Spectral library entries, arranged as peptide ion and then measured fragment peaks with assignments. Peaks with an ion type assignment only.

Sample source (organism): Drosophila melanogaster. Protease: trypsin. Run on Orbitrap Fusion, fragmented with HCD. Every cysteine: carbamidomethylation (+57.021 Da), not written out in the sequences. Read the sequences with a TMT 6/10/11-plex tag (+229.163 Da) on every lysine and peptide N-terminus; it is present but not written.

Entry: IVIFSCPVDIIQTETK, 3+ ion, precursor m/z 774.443
1373.7731=8 b10
1260.6851=37 b9
1176.6619=8 y8
1145.6571=5 b8
1061.6394=6 y7
949.5377=70 b6
948.5552=27 y6
931.5275=34 b6-H2O
930.5427=5 y6-H2O
921.5419=33 a6
835.4728=40 y5
818.4449=17 y5-NH3
817.4619=17 y5-H2O
789.5064=41 b5
771.4962=26 b5-H2O
761.5137=4 a5
707.4129=62 y4
702.4744=48 b4
689.4019=6 y4-H2O
606.3657=33 y3
588.3542=8 y3-H2O
555.4066=79 b3
527.4119=4 a3
477.3232=48 y2
472.1864=9 int(CPVD)
442.3222=39 b2
425.2396=11 int(PVDI)
409.2334=10 y5-H2O(2+)
376.2752=45 y1
357.1588=4 int(CPV)
343.2536=23 b1
315.2595=6 a1
312.1549=100 int(PVD)
242.1498=8 int(IQ)
230.1696=34 whole tag
229.1181=6 int(DI)
201.1233=7 int(DI-CO)
197.1282=11 int(PV)
169.1333=34 int(PV-CO)
133.0428=27 imm. C(cam)
120.0807=39 imm. F
Match probability: 0.99

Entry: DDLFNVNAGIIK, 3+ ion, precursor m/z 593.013
834.4198=93 b5
720.3785=79 b4
659.4645=52 y4
573.3078=81 b3
489.3586=100 y2
460.2238=70 b2
376.2754=70 y1
230.1697=38 whole tag
186.0873=23 int(NA)
120.0806=69 imm. F
Match probability: 0.99

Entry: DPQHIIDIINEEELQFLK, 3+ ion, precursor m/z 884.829
1048.5632=16 b7
933.5346=15 b6
759.4136=12 b11(2+)
707.3665=18 b4
636.4293=20 y3
570.3090=41 b3
524.7844=85 b7(2+)
489.3607=31 y2
467.2704=13 b6(2+)
410.7283=28 b5(2+)
376.2759=37 y1
354.1868=100 b4(2+)
345.1974=14 b1
230.1702=25 whole tag
120.0808=38 imm. F
110.0713=39 imm. H
Match probability: 0.99